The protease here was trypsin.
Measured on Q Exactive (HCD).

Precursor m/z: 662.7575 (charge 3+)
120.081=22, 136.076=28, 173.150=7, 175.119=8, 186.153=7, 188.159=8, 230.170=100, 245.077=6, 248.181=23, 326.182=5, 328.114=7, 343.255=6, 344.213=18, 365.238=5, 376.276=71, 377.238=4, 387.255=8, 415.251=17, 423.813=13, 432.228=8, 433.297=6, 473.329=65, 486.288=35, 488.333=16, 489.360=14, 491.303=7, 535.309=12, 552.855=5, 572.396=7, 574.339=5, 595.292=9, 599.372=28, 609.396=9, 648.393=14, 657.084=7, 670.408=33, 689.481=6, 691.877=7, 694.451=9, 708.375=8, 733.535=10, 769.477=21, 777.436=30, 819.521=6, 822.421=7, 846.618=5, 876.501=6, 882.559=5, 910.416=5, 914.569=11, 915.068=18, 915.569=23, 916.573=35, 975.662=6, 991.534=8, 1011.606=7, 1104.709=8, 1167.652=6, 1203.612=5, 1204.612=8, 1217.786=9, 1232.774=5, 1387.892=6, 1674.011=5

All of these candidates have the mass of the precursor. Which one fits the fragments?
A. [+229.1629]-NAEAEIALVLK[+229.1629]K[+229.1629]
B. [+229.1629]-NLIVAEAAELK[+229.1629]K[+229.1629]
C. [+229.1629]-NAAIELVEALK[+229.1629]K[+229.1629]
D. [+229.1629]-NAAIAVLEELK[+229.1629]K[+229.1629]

D, [+229.1629]-NAAIAVLEELK[+229.1629]K[+229.1629]. b and y ions that find a matching peak: 6 for A, 8 for B, 10 for C and 20 for D.

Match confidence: 99%
Peaks accounted for: whole tag = 230.170; y1 = 376.276; b3 = 486.288; b5 = 670.408; b4 = 599.372; b6 = 769.477; b1 = 344.213; b2 = 415.251; y4²⁺ = 488.333; y3²⁺ = 423.813; y2 = 733.535; y6 = 1217.786; y8²⁺ = 694.451; y6²⁺ = 609.396; y5 = 1104.709; a2 = 387.255; precursor-NH3³⁺ = 657.084; b8 = 1011.606; y4 = 975.662; y8 = 1387.892; y3 = 846.618; y5²⁺ = 552.855; b7 = 882.559